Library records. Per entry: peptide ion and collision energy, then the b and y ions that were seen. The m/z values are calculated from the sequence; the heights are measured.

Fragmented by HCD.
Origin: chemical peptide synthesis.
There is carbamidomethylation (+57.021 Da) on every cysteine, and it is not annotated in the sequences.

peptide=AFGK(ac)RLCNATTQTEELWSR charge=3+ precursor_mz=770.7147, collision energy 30
```text
175.119 , 6 y1
219.113 , 16 b2
262.151 , 21 y2
438.231 , 3 b7++
448.230 , 34 y3
495.253 , 17 b8++
524.757 , 3 y8++
530.771 , 25 b9++
561.314 , 36 y4
581.295 , 9 b10++
602.341 , 8 b5
631.819 , 3 b11++
690.357 , 40 y5
715.425 , 10 b6
819.400 , 49 y6
875.456 , 11 b7
920.447 , 100 y7
989.499 , 20 b8
1046.516 , 38 y17++
1048.506 , 44 y8
1060.536 , 29 b9
1149.553 , 52 y9
1161.583 , 20 b10
1250.601 , 21 y10
1262.631 , 9 b11
```

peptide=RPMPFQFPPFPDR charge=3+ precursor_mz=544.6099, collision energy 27
```text
175.119 , 5 y1
241.631 , 2 b4++
254.161 , 8 b2
315.165 , 3 b5++
316.164 , 6 y5++
364.690 , 100 y6++
379.194 , 11 b6++
385.202 , 13 b3
387.199 , 5 y3
438.224 , 2 y7++
452.729 , 9 b7++
501.255 , 3 b8++
534.267 , 3 y4
629.323 , 16 b5
631.320 , 54 y5
728.373 , 64 y6
757.381 , 47 b6
875.441 , 11 y7
904.450 , 44 b7
```

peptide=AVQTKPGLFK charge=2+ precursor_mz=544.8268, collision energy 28
```text
147.113 , 23 y1
171.113 , 51 b2
294.181 , 20 y2
299.171 , 29 b3
400.219 , 12 b4
407.265 , 2 y3
459.774 , 72 y8++
464.287 , 2 y4
509.308 , 44 y9++
528.314 , 2 b5
561.340 , 94 y5
625.367 , 5 b6
689.434 , 33 y6
790.482 , 100 y7
795.472 , 9 b8
918.541 , 96 y8
942.541 , 9 b9
```

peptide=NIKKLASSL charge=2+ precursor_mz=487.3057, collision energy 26
```text
132.102 , 8 y1
219.134 , 21 y2
228.134 , 25 b2
306.166 , 5 y3
356.229 , 2 b3
373.742 , 8 y7++
377.203 , 2 y4
378.242 , 3 b7++
421.758 , 7 b8++
430.284 , 23 y8++
484.324 , 4 b4
490.287 , 4 y5
618.382 , 18 y6
668.445 , 12 b6
746.477 , 100 y7
755.477 , 10 b7
842.509 , 5 b8
859.561 , 3 y8
```

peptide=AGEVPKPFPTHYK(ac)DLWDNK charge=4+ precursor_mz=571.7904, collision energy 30
```text
129.066 , 31 b2
147.113 , 7 y1
258.108 , 27 b3
261.156 , 33 y2
357.177 , 5 b4
376.183 , 8 y3
562.262 , 12 y4
568.279 , 8 y13+++
610.977 , 7 y14+++
630.804 , 8 y9++
643.328 , 32 y15+++
675.346 , 9 y5
676.351 , 22 y16+++
681.328 , 2 y10++
713.350 , 11 b18+++
719.365 , 14 y17+++
729.854 , 40 y11++
738.372 , 64 y18+++
790.373 , 6 y6
803.388 , 8 y12++
805.404 , 8 b14++
826.446 , 6 b8
851.915 , 100 y13++
861.946 , 2 b15++
915.962 , 8 y14++
960.479 , 7 y7
964.489 , 25 y15++
1123.542 , 6 y8
1458.701 , 2 y11
```

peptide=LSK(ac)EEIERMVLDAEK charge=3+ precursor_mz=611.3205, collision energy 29
```text
147.113 , 6 y1
201.123 , 9 b2
276.155 , 2 y2
347.193 , 11 y3
371.229 , 2 b3
462.219 , 3 y4
481.260 , 2 y8++
500.271 , 1 b4
514.275 , 3 b8++
545.782 , 3 y9++
575.304 , 3 y5
579.795 , 2 b9++
602.324 , 7 y10++
629.314 , 2 b5
666.845 , 17 y11++
674.372 , 2 y6
731.366 , 51 y12++
743.385 , 2 b12++
805.412 , 1 y7
816.419 , 63 y13++
859.935 , 100 y14++
1257.651 , 2 b10
```

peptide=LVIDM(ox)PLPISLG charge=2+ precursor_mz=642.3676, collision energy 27
```text
189.123 , 43 y2
213.160 , 20 b2
276.155 , 32 y3
326.244 , 3 b3
441.271 , 3 b4
486.292 , 54 y5
588.306 , 23 b5
685.359 , 19 b6
696.429 , 9 y7
798.443 , 100 b7
895.496 , 8 b8
1008.580 , 27 b9
1095.612 , 26 b10
```